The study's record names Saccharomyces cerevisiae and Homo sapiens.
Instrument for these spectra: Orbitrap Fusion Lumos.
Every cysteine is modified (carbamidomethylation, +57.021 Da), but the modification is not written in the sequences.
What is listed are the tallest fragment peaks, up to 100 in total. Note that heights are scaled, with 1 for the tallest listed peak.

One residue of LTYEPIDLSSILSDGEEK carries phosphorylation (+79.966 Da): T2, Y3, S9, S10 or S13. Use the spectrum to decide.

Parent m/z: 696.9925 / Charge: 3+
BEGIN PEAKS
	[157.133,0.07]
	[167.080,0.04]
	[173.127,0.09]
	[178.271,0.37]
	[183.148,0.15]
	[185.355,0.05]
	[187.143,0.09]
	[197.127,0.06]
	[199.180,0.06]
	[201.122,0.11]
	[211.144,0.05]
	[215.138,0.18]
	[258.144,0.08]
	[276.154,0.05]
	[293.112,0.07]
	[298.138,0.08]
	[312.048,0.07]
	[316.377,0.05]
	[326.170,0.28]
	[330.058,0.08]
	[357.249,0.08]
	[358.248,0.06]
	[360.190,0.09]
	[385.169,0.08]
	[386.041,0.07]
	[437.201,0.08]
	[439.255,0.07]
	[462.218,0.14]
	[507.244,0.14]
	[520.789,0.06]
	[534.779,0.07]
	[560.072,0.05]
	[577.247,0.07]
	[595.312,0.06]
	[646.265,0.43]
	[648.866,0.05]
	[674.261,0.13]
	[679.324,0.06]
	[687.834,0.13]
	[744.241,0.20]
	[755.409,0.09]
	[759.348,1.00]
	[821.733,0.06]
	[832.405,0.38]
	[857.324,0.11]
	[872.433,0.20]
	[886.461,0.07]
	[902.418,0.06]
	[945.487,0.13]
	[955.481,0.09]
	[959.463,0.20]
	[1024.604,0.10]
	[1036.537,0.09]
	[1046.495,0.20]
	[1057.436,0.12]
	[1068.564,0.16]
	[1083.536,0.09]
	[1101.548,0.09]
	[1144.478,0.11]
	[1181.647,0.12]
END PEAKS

Position of the modification: S13. Written out: LTYEPIDLSSILS[Phospho]DGEEK. y6+ at 744.241 and y7+ at 857.324 will fit S13 but will not fit S10. y6+ at 744.241, y7+ at 857.324 and y9+ at 1057.436 can be matched with the modification on S13, but not with it on S9. The ion evidence from b4+ at 507.244, y6+ at 744.241 and b7+ at 832.405 matches a modified S13 and not a modification on Y3.

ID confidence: 0.99
Assignments:
276.154: y2+
462.218: y4+
577.247: y5+
744.241: y6+
857.324: y7+
1057.436: y9+
1144.478: y10+
215.138: b2+
507.244: b4+
832.405: b7+
945.487: b8+
258.144: y2-H2O+
646.265: y6-H3PO4+
759.348: y7-H3PO4+
872.433: y8-H3PO4+
959.463: y9-H3PO4+
1046.495: y10-H3PO4+
197.127: b2-H2O+
360.190: b3-H2O+
1101.548: b10-H2O+
187.143: a2+
173.127: int LS-CO
183.148: int PI-CO
201.122: int LS
211.144: int PI
293.112: int YE
326.170: int PID
439.255: int PIDL